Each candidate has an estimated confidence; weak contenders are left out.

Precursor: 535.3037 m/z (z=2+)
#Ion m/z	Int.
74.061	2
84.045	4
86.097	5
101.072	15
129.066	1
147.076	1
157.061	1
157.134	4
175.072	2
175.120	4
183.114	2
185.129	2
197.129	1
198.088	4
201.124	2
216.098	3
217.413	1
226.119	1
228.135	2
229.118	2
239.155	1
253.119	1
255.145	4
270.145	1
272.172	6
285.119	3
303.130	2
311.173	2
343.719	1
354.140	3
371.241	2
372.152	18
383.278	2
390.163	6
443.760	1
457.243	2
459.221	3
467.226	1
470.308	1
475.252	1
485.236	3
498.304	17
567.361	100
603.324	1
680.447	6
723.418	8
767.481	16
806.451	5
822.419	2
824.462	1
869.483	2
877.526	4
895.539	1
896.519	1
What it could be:
1. SSQSIPVVPR (0.99)
Modified residues: none; Matched intensity: 75%; Bond coverage: 8 of 9; Protein: Adhesion G-protein coupled receptor G2 (ADGRG2, Q8IZP9); Organism: Homo sapiens; Neutral mass: 1068.593 Da
Assigned peaks: Q-NH3 immonium at 84.045; L/I immonium at 86.097; Q immonium at 101.072; a2 at 147.076; b2-H2O at 157.061; b2 at 175.072; y1 at 175.120; internal SI-H2O at 183.114; internal PV at 197.129; internal SQ-H2O at 198.088; internal SI at 201.124; internal SQ at 216.098; y2-NH3 at 255.145; y2 at 272.172; b3-H2O at 285.119; b3 at 303.130; y3 at 371.241; b4-H2O at 372.152; b4 at 390.163; y4 at 470.308; b5-H2O at 485.236; y5 at 567.361; y6 at 680.447; y7 at 767.481; y8-H2O at 877.526; y8 at 895.539

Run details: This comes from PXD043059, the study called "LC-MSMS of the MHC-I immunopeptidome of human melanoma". The sample material stems from Homo sapiens. Recorded for this sample: extract: MHC class I immunoprecipitated peptides. Enzyme: none (no digestion step). Spectra were acquired on orbitrap.